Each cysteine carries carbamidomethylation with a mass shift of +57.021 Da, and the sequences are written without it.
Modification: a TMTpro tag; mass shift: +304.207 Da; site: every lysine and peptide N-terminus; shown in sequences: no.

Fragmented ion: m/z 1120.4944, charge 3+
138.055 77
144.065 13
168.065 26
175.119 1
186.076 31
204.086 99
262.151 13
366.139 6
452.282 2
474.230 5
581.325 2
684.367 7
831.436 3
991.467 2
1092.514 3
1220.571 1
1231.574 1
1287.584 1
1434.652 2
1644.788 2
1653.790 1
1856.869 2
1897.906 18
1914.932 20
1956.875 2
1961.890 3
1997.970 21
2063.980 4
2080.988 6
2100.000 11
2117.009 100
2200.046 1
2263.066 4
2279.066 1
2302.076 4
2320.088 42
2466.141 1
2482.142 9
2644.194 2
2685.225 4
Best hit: no reliable match

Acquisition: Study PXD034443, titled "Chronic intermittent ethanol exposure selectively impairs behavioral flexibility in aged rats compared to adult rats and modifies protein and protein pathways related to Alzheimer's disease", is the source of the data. Species sampled: Rattus norvegicus. Sample details: material: hippocampus; time: young adult (8 weeks old at start); tmt mix: ethanol gavage and water gavage rats; fraction: 20. enzyme=trypsin. Acquired on Q Exactive HF.